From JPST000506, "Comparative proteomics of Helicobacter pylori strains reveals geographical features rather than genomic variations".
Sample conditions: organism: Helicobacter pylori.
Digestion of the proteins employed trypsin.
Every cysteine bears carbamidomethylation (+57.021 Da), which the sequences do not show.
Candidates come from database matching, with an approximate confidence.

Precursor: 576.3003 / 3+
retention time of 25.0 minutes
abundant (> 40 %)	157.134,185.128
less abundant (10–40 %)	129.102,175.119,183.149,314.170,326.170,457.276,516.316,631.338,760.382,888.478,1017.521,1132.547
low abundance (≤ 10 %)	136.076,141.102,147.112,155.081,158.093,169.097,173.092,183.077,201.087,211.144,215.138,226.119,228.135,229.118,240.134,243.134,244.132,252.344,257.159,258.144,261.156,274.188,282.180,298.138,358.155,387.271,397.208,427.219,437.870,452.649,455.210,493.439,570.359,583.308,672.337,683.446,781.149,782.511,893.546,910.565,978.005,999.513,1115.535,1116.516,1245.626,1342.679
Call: ALEAPIDEKEDELVR, probability 99%
Formula: C74H123N19O28
Theoretical neutral mass: 1725.8785 Da
Precursor mass error: +0.3 ppm
Source protein: RNA polymerase sigma factor RpoD (rpoD, Q9ZMY3)
Species: Helicobacter pylori
Order not shown by the fragments: A1-L2
Annotation:
ion	m/z
internal-AP-CO	141.102
a2	157.134
y1-NH3	158.093
internal-AP	169.097
internal-EA-CO	173.092
y1	175.119
internal-EA-H2O	183.077
internal-PI-CO	183.149
b2	185.128
internal-EA	201.087
internal-PI	211.144
internal-LE-CO	215.138
internal-ID	229.118
internal-EK-H2O	240.134
internal-LE	243.134
y2-NH3	257.159
internal-EK	258.144
y2	274.188
internal-API	282.180
internal-EAP	298.138
b3	314.170
internal-PID	326.170
y3	387.271
internal-APID	397.208
internal-PIDE	455.210
y4	516.316
internal-PIDEK	583.308
y5	631.338
y6	760.382
y7	888.478
y8-H2O	999.513
y8	1017.521
y9	1132.547
y10	1245.626
y11	1342.679